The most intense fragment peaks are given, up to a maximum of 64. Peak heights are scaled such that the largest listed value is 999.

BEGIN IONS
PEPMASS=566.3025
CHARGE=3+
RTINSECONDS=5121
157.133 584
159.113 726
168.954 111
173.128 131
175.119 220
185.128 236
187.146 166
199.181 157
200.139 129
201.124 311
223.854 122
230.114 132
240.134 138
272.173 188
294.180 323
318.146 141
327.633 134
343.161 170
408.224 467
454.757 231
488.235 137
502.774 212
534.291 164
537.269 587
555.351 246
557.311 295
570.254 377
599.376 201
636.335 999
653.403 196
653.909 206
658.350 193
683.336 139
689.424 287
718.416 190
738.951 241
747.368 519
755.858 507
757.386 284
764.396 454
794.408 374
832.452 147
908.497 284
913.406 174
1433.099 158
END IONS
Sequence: ALKELYNTQVENFK
Confidence: 99%
Lower-ranked matches: none found
Calculated monoisotopic mass: 1695.8832 Da
Error: +1.5 ppm
Bonds covered: 9 of 13
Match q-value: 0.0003
Source protein: Arginine--tRNA ligase (argS, O67068)
Protein positions: 12-25
Species: Aquifex aeolicus
Peak identities:
157.133 a2
185.128 b2
294.180 y2
343.161 VEN internal
408.224 y3
534.291 KELY internal
537.269 y4
555.351 b5
636.335 y5
718.416 b6
747.368 y6-NH3
764.396 y6
832.452 b7

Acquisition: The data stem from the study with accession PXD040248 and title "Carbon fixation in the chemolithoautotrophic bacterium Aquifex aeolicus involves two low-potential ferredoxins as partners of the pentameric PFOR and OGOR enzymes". Derived from Aquifex aeolicus. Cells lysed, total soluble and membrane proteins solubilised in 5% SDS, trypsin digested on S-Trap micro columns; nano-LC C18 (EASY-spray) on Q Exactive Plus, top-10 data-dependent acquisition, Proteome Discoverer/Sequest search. Recorded for this sample: strain: VF5; material: cells; medium: SME mineral medium with H2/CO2 and thiosulfate; time: late exponential phase; extract: soluble fraction. Enzymatic digestion was performed using trypsin. MS/MS fragmentation: HCD.